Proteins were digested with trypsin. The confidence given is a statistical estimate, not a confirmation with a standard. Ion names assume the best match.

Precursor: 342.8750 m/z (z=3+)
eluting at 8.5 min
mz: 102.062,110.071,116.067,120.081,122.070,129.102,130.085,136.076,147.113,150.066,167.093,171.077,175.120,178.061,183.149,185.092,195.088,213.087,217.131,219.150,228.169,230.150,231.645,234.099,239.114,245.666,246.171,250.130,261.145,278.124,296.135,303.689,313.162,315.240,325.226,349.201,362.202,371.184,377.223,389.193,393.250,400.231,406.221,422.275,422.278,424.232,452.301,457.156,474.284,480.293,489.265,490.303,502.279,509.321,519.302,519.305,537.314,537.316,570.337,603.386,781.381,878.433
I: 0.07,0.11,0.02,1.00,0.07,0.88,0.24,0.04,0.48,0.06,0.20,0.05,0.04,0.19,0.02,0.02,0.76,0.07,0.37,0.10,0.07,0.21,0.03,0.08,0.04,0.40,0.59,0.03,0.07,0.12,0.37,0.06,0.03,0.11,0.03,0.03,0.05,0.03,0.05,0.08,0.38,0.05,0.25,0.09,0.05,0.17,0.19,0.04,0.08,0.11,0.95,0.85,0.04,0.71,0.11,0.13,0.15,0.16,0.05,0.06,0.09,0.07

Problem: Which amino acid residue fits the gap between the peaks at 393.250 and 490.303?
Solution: Observed difference: 97.053. Matching residue: proline (P). Residue mass: 97.053.

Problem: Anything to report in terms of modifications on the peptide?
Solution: None.

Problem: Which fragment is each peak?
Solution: imm(H) = 110.071 | imm(F) = 120.081 | y1-H2O = 129.102 | y1-NH3 = 130.085 | y1 = 147.113 | a2 = 167.093 | b2 = 195.088 | y2-H2O = 228.169 | internal TK = 230.150 | internal HT = 239.114 | b3-H2O = 278.124 | b3 = 296.135 | y3 = 393.250 | b4-H2O = 406.221 | b4 = 424.232 | internal HTKI = 480.293 | y4 = 490.303 | a5 = 509.321 | b5-H2O = 519.305 | b5 = 537.314 | y5 = 603.386

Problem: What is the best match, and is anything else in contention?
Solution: {"GHTKIPFVK": "high"}

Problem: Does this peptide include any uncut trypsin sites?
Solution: 1; cleavage was missed after K4.

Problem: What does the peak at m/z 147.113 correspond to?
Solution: That's y1 at m/z 147.113, in other words the last residue (K), charge 1+.

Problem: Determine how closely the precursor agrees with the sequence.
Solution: Calculation gives m/z 342.8747, hence an error of +0.9 ppm.

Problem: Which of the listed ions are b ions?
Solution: b2, b3, b4 and b5.